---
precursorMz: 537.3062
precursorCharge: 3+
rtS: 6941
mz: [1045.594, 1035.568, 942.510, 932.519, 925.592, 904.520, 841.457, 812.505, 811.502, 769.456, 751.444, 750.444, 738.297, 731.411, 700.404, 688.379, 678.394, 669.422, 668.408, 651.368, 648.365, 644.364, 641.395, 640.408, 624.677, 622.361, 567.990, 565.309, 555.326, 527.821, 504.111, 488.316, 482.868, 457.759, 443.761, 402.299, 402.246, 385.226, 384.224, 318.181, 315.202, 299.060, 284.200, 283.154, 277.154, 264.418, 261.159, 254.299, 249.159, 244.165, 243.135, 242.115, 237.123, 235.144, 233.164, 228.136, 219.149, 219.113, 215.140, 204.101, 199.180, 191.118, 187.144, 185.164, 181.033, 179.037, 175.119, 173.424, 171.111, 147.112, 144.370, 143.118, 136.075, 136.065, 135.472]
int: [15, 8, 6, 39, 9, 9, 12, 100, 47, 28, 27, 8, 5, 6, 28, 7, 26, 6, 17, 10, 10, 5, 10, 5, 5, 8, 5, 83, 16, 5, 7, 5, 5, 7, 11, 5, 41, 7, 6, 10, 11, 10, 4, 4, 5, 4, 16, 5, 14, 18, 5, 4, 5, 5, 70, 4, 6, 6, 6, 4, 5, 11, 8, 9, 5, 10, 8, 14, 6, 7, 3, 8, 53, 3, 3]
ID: RVEIGLTYIYGIGR, firm, 99%
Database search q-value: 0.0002 | Residues whose order the peaks leave open: R1-G5, G11-G13
Matched peaks:
* 565.309 = y(5)
* 136.075 = imm. Y
* 402.246 = y(4)
* 932.519 = b(8)
* 769.456 = b(7)
* 751.444 = b(7)-H2O
* 678.394 = y(6)
* 668.408 = b(6)
* 555.326 = b(5)
* 1045.594 = b(9)
* 841.457 = y(7)
* 904.520 = a(8)
* 175.119 = y(1)
* 457.759 = b(8)-H2O^2
* 942.510 = y(8)
* 228.136 = GIG internal
Looks chimeric with: FLGLNVLAPK [z=2] - y(1) 147.112, y(2) 244.165, b(2) 261.159, y(3) 315.202, b(3) 318.181, y(6) 641.395, y(8) 811.502

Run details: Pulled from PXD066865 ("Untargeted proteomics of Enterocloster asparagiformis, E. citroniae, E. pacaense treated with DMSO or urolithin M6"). Sample conditions: material: cell lysate; treatment: vehicle (DMSO); time: 4 h. Protein cleavage by trypsin. The experiment used Orbitrap Fusion as its mass spectrometer.